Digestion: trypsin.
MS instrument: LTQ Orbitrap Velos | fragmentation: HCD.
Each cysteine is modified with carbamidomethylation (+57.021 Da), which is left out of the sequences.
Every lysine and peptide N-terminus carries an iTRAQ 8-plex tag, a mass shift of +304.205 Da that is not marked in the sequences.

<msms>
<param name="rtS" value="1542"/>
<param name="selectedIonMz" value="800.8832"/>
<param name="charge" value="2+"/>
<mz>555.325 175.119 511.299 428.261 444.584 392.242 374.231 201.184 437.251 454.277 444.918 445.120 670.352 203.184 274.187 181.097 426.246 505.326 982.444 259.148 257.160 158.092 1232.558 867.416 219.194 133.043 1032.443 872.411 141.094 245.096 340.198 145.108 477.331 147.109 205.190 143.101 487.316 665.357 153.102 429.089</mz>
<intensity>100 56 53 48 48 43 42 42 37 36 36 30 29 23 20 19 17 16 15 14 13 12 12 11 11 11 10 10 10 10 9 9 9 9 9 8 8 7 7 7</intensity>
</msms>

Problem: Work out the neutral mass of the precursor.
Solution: 1599.752 Da, obtained as 2 × (m/z − 1.00728).

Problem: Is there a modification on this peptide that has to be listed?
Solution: The answer is yes: oxidation on M9.

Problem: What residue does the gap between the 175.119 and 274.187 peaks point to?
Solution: The observed gap, 99.068, agrees with the residue mass of valine (V), 99.068.

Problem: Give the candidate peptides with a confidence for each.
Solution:
1. SLCSDDTPM[Oxidation]VR (0.99)

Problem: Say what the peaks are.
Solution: [(133.043, "Imm-C(cam)"), (158.092, "y1-NH3"), (175.119, "y1"), (257.160, "y2-NH3"), (274.187, "y2"), (392.242, "b1"), (454.277, "y4-CH4SO"), (477.331, "a2"), (487.316, "b2-H2O"), (505.326, "b2"), (555.325, "y5-CH4SO"), (665.357, "b3"), (670.352, "y6-CH4SO"), (867.416, "b5"), (872.411, "y8-CH4SO"), (982.444, "b6"), (1032.443, "y9-CH4SO")]

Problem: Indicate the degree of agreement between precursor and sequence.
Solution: m/z calculated: 800.8843. Resulting error: -1.3 ppm.

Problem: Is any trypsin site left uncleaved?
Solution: Missed sites: 0.

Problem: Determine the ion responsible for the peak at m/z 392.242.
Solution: The identity of the m/z 392.242 peak is b1: the first residue (S), charge 1+.

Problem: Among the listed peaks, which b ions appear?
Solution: b1, b2, b3, b5 and b6.